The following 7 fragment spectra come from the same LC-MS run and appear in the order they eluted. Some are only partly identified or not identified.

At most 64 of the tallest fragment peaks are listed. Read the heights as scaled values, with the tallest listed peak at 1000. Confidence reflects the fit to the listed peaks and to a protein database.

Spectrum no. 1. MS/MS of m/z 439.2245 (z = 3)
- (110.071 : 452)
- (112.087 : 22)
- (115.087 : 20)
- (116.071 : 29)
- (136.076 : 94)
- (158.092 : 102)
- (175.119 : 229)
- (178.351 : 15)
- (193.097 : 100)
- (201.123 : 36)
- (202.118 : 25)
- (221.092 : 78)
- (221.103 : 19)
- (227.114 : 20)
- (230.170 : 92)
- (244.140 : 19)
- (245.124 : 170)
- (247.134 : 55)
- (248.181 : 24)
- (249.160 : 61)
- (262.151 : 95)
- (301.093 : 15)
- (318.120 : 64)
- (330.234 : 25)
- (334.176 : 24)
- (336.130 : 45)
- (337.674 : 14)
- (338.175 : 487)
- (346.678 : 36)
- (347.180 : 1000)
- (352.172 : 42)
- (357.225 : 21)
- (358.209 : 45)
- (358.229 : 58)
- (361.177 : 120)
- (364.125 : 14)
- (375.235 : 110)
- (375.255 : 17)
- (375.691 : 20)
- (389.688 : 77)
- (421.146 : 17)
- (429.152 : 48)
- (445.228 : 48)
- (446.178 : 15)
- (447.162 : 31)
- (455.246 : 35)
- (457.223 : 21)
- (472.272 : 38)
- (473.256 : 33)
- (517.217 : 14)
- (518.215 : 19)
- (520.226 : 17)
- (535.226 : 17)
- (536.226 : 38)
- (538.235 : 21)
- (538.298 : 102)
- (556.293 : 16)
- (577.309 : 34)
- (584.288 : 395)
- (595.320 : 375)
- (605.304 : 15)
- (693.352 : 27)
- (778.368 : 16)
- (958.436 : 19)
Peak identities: 175.119 is y1, 262.151 is y2, 375.235 is y3, 538.298 is y4, 595.320 is y5, 958.436 is y8, 358.229 is b1, 455.246 is b2, 584.288 is b3, 361.177 is b4++, 778.368 is b5, 389.688 is b5++, 158.092 is y1-NH3, 244.140 is y2-H2O, 245.124 is y2-NH3, 357.225 is y3-H2O, 358.209 is y3-NH3, 577.309 is y5-H2O, 352.172 is b4-H2O++, 330.234 is a1, 556.293 is a3, 193.097 is GY-CO internal, 201.123 is IS internal, 221.092 is GY internal, 334.176 is GYI internal, 364.125 is D[Dehydrated]EH internal, 421.146 is D[Dehydrated]EHG internal, 110.071 is imm. H, 112.087 is imm. R-NH3, 136.076 is imm. Y, 230.170 is cleaved tag
Candidate sequences:
1. [TMT6plex]-QD[Dehydrated]EHGYISR, probability 0.60
2. [TMT6plex]-QDE[Dehydrated]HGYISR, probability 0.25
Observed mass: 1314.652 Da

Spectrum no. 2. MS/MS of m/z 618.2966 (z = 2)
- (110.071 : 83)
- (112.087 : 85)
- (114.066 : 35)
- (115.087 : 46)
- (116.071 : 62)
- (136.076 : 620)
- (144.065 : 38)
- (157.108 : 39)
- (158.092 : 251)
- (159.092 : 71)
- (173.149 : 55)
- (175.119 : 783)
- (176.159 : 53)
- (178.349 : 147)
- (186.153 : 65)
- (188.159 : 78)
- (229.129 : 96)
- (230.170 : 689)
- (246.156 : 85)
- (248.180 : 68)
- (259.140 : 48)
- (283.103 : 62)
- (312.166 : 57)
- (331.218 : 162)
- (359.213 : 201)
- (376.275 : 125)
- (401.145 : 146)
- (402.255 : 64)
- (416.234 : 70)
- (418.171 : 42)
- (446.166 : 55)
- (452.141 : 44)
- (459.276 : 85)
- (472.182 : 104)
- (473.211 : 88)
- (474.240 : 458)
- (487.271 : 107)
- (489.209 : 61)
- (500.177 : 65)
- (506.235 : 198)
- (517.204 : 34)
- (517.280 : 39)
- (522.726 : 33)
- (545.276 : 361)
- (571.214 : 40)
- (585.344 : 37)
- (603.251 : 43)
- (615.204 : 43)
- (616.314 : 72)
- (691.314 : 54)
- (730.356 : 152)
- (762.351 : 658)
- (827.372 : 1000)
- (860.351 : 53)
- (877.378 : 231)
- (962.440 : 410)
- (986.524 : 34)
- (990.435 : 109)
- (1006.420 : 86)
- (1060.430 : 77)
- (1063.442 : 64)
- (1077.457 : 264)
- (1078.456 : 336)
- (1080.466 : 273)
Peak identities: 175.119 is y1, 246.156 is y2, 506.235 is y4, 691.314 is y6, 762.351 is y7, 877.378 is y8, 359.213 is b1, 474.240 is b2, 545.276 is b3, 616.314 is b4, 730.356 is b5, 827.372 is b6, 990.435 is b7, 157.108 is y1-H2O, 158.092 is y1-NH3, 229.129 is y2-NH3, 489.209 is y4-NH3, 603.251 is y5-NH3, 860.351 is y8-NH3, 331.218 is a1, 517.280 is a3, 962.440 is a7, 283.103 is ANN[Ammonia-loss] internal, 446.166 is ANN[Ammonia-loss]Y internal, 112.087 is imm. R-NH3, 136.076 is imm. Y, 230.170 is cleaved tag
Candidate sequences:
1. [TMT6plex]-EDAANN[Ammonia-loss]YAR, probability 0.75
Observed mass: 1234.579 Da

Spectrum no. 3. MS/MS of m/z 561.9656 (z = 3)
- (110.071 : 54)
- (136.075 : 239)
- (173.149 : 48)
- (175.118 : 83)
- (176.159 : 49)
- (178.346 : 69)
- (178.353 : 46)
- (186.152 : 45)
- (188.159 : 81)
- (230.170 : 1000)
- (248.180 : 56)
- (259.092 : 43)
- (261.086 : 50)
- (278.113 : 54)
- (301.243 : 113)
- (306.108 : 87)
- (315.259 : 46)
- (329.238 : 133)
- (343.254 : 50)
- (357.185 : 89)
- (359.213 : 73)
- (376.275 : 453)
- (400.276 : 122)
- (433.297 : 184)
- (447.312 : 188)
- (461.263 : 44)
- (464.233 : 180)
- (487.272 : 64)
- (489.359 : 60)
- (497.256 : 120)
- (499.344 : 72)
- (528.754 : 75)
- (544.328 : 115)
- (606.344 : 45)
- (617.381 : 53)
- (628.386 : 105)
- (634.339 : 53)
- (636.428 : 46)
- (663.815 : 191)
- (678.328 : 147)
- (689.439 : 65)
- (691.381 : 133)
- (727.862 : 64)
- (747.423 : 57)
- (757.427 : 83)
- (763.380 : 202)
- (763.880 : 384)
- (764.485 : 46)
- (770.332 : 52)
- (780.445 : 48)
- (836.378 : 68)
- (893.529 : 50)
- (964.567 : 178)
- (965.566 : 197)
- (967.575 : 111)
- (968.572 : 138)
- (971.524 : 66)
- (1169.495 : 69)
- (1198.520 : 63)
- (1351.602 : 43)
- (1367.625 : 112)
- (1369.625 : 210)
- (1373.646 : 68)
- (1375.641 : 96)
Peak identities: -
Candidate sequences: no reliable match
Observed mass: 1682.875 Da

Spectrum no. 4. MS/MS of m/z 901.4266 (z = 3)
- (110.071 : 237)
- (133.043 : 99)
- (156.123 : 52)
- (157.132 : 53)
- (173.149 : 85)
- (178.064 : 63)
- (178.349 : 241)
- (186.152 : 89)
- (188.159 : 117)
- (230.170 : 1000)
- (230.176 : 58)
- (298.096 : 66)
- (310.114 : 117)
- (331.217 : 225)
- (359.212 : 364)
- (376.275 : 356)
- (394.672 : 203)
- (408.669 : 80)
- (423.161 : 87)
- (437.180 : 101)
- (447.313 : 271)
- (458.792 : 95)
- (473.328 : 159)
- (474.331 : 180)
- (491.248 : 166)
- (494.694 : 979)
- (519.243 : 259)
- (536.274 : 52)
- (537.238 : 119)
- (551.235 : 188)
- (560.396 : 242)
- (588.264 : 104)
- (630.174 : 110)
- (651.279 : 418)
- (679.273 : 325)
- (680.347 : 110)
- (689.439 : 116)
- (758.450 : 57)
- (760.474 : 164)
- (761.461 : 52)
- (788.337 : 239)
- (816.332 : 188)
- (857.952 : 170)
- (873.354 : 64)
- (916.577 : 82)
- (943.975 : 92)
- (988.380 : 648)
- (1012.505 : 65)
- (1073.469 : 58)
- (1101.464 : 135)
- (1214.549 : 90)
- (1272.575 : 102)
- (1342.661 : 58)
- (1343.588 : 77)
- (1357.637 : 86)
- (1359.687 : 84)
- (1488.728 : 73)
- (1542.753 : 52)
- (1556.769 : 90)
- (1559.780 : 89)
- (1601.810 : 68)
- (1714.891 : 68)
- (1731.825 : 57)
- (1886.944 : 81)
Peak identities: 376.275 is y1, 447.313 is y2, 560.396 is y3, 689.439 is y4, 760.474 is y5, 916.577 is y6, 458.792 is y6++, 1359.687 is y10, 680.347 is y10++, 1488.728 is y11, 1601.810 is y12, 1714.891 is y13, 857.952 is y13++, 1886.944 is y15, 943.975 is y15++, 1012.505 is y16++, 359.212 is b1, 519.243 is b2, 679.273 is b3, 816.332 is b4, 408.669 is b4++, 873.354 is b5, 437.180 is b5++, 988.380 is b6, 494.694 is b6++, 1101.464 is b7, 551.235 is b7++, 1214.549 is b8, 1343.588 is b9, 1342.661 is y10-NH3, 331.217 is a1, 491.248 is a2, 651.279 is a3, 788.337 is a4, 1073.469 is a7, 298.096 is C[Carbamidomethyl]H internal, 310.114 is HGD internal, 110.071 is imm. H, 133.043 is imm. C(cam), 230.170 is cleaved tag
Candidate sequences:
1. [TMT6plex]-EC[Carbamidomethyl]C[Carbamidomethyl]HGDLLEC[Carbamidomethyl]AD[Dehydrated]DRAELAK[TMT6plex], probability 0.45
2. [TMT6plex]-EC[Carbamidomethyl]C[Carbamidomethyl]HGDLLEC[Carbamidomethyl]ADD[Dehydrated]RAELAK[TMT6plex], probability 0.45
Protein: Albumin (Alb, P07724)
Observed mass: 2701.258 Da

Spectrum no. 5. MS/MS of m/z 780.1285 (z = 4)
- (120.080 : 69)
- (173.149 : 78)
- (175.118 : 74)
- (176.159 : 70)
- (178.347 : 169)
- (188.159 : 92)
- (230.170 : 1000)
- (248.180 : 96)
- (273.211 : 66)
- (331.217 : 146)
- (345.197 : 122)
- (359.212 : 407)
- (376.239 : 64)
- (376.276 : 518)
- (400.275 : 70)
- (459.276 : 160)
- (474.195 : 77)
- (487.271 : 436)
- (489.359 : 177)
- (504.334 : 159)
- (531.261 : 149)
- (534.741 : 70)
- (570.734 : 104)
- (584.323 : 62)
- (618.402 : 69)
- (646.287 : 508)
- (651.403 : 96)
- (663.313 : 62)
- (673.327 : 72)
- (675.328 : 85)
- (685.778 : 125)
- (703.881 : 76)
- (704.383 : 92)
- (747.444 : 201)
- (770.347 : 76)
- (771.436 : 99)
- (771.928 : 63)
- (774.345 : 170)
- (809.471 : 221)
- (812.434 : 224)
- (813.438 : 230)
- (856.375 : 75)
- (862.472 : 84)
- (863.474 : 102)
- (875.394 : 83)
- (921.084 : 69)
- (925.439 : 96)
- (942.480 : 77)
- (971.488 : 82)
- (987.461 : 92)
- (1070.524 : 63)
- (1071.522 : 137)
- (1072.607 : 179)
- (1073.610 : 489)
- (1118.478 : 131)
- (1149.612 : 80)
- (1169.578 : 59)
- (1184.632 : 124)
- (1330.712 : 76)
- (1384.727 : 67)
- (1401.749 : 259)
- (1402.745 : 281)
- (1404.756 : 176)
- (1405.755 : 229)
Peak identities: 376.276 is y1, 504.334 is y2, 651.403 is y3, 809.471 is y5, 1149.612 is y9, 703.881 is y11++, 345.197 is b1, 531.261 is b3, 646.287 is b4, 774.345 is b5, 875.394 is b6, 1118.478 is b8, 120.080 is imm. F, 230.170 is cleaved tag, 704.383 is y11++ isotope
Candidate sequences:
1. [TMT6plex]-DGEDQTQDTELVETRPAGDGTFQK[TMT6plex] plus a sodium ion in place of a proton (+21.982 Da), site not determined, probability 0.90
Observed mass: 3116.485 Da

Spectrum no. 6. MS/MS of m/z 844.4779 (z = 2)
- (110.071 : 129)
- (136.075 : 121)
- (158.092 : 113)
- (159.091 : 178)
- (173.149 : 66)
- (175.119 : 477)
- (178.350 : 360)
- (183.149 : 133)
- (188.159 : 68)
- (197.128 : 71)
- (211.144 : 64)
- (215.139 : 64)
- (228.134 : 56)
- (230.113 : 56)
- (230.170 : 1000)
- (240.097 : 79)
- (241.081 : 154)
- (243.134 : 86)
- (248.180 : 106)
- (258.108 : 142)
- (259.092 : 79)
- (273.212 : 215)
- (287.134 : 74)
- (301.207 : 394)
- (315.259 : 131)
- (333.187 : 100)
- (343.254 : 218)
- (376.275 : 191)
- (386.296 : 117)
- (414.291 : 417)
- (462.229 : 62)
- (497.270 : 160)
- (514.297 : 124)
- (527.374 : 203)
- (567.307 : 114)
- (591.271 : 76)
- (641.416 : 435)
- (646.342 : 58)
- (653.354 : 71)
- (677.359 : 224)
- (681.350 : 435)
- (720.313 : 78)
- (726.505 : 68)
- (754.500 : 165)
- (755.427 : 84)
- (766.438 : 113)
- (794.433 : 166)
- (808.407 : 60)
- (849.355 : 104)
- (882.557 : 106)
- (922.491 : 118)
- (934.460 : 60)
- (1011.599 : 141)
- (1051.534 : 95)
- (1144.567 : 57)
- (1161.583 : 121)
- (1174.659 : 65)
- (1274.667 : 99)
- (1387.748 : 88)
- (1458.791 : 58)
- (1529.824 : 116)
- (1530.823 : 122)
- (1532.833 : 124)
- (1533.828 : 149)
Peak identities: 175.119 is y1, 514.297 is y4, 677.359 is y5, 934.460 is y7, 1161.583 is y9, 1274.667 is y10, 1387.748 is y11, 301.207 is b1, 414.291 is b2, 527.374 is b3, 641.416 is b4, 754.500 is b5, 882.557 is b6, 1011.599 is b7, 1174.659 is b8, 158.092 is y1-NH3, 287.134 is y2-NH3, 497.270 is y4-NH3, 1144.567 is y9-NH3, 273.212 is a1, 386.296 is a2, 726.505 is a5, 183.149 is PI-CO internal, 211.144 is PI internal, 215.139 is IE-CO internal, 228.134 is IN internal, 230.113 is QE-CO internal, 240.097 is QE-H2O internal, 243.134 is IE internal, 258.108 is QE internal, 136.075 is imm. Y, 230.170 is cleaved tag
Candidate sequences:
1. [TMT6plex]-ALINIQEYPIER, probability 0.99
Molecular formula: C74[13C]4H127N18[15N]O22
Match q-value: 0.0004
Protein: von Willebrand factor A domain-containing protein 8 (VWA8, A3KMH1)
Observed mass: 1686.941 Da

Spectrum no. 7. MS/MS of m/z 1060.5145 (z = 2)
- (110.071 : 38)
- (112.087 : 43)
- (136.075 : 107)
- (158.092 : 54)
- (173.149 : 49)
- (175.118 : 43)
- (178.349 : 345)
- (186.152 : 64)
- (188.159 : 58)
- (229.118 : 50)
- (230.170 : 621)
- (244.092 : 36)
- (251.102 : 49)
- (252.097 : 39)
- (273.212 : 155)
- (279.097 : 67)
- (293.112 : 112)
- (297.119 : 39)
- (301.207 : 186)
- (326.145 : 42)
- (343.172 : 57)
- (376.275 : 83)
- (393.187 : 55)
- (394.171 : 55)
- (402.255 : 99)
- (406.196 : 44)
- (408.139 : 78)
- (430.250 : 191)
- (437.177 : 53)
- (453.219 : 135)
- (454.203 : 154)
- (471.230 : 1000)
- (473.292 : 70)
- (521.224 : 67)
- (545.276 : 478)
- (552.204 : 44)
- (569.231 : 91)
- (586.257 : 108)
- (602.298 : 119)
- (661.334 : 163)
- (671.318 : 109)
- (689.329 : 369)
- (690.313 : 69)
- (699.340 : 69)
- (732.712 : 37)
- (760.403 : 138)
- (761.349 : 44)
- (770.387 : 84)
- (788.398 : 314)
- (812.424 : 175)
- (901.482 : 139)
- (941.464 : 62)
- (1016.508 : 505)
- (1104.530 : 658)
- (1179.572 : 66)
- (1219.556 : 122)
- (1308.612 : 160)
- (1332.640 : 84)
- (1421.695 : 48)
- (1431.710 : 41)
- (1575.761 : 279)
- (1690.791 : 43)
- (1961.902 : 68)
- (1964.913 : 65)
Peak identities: 175.118 is y1, 343.172 is y3, 471.230 is y4, 586.257 is y5, 699.340 is y6, 812.424 is y7, 941.464 is y8, 1104.530 is y9, 1219.556 is y10, 1332.640 is y11, 1431.710 is y12, 1575.761 is y14, 1690.791 is y15, 301.207 is b1, 430.250 is b2, 545.276 is b3, 602.298 is b4, 689.329 is b5, 788.398 is b6, 901.482 is b7, 1016.508 is b8, 1179.572 is b9, 1308.612 is b10, 1421.695 is b11, 158.092 is y1-NH3, 326.145 is y3-NH3, 453.219 is y4-H2O, 454.203 is y4-NH3, 569.231 is y5-NH3, 671.318 is b5-H2O, 770.387 is b6-H2O, 273.212 is a1, 402.255 is a2, 661.334 is a5, 760.403 is a6, 229.118 is ID internal, 244.092 is DQ internal, 251.102 is DY-CO internal, 279.097 is DY internal, 293.112 is YE internal, 297.119 is QD[Dehydrated]A internal, 406.196 is YEL internal, 408.139 is DYE internal, 521.224 is IDYE internal, 112.087 is imm. R-NH3, 136.075 is imm. Y, 230.170 is cleaved tag
Candidate sequences:
1. [TMT6plex]-AEDGSVIDYELIDQD[Dehydrated]AR, probability 0.90
Molecular formula: C88[13C]4H143N22[15N]O34
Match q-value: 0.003
Observed mass: 2119.014 Da

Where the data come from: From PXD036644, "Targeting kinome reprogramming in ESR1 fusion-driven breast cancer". Species in the dataset: Homo sapiens and Mus musculus. Sample conditions: material: patient-derived xenograft tumor; clinical group: ER-positive breast cancer; fraction: 05. Digestion protease: trypsin. The instrument was LTQ Orbitrap, and the fragmentation method was HCD.